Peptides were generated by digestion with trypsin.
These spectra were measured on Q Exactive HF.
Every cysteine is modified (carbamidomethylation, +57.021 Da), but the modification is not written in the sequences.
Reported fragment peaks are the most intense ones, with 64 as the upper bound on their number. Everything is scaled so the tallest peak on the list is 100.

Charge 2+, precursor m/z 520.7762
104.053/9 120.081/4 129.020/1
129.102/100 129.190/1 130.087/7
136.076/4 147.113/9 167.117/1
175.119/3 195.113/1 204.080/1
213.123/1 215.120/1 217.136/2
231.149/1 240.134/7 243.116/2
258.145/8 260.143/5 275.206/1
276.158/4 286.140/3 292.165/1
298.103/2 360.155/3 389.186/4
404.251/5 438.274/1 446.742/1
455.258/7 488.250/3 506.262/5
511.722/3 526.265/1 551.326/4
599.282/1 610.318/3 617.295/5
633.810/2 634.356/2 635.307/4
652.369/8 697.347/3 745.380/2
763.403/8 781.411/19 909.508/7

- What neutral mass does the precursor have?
  The value is 1039.538 Da, the product of (m/z − 1.00728) and 2.

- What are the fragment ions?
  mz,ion
147.113,y1 +K
276.158,y2 +E
404.251,y3 +K
551.326,y4 +F
652.369,y5 +T
781.411,y6 +E
909.508,y7 +K
455.258,y7²⁺
260.143,b2 +MK
389.186,b3 +E
129.102,y1-H2O
130.087,y1-NH3
258.145,y2-H2O
634.356,y5-H2O
763.403,y6-H2O
446.742,y7-NH3²⁺
243.116,b2-NH3
506.262,KETF internal
104.053,M immonium
120.081,F immonium

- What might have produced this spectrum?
  MKETFKEK (99%)

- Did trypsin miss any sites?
  2 missed: after K2 and K6.

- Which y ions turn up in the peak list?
  y1, y2, y3, y4, y5, y6 and y7.

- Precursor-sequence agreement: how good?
  theoretical_mz=520.7759; error=+0.6 ppm.